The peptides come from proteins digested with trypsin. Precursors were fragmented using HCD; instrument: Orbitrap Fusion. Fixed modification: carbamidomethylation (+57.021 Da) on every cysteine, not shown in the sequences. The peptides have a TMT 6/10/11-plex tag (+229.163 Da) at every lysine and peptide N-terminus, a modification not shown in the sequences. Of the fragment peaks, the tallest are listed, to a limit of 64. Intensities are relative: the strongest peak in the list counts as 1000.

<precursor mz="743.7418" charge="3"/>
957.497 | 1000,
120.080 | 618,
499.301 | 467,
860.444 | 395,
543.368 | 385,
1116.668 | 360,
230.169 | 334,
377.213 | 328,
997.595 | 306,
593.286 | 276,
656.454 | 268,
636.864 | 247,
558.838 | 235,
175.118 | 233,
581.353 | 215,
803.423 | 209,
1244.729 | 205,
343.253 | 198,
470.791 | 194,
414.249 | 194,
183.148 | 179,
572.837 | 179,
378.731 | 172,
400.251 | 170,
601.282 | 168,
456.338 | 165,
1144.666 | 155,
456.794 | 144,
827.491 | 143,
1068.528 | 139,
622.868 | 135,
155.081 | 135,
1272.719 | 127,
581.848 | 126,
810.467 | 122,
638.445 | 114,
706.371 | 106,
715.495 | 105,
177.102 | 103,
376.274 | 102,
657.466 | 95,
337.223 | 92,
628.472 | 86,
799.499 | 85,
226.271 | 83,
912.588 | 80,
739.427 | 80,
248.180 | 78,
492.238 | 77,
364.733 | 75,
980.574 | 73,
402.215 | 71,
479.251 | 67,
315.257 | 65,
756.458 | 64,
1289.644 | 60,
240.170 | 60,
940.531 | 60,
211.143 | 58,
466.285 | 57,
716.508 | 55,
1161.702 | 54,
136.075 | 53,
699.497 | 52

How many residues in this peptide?
Its length is 18 residues.

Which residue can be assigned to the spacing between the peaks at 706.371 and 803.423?
The gap equals 97.052 and corresponds to proline (P), which has a residue mass of 97.053.

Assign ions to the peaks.
F immonium: 120.080
int(PG): 155.081
y1: 175.118
int(PI-CO): 183.148
int(PI): 211.143
cleaved tag: 230.169
y3: 377.213
b4 2+: 378.731
y7 2+: 402.215
b5 2+: 414.249
b6 2+: 470.791
y9 2+: 479.251
y4: 492.238
b7 2+: 499.301
b8 2+: 572.837
y5: 593.286
b9 2+: 636.864
y6: 706.371
b4-NH3: 739.427
b4: 756.458
a5: 799.499
y7: 803.423
b5-NH3: 810.467
b5: 827.491
y8: 860.444
y9: 957.497
b7-NH3: 980.574
b7: 997.595
y10-NH3: 1068.528
a8: 1116.668
b8: 1144.666
a9: 1244.729
b9: 1272.719
y12: 1289.644

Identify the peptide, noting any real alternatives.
{"RELQALGFQPGPITDTTR": 0.99}

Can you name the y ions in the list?
y1, y3, y4, y5, y6, y7, y8, y9 and y12.

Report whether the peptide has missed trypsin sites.
It contains 1, located after R1.

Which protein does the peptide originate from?
LEM domain-containing protein 2 (LEMD2, Q8NC56), residues 11 to 28.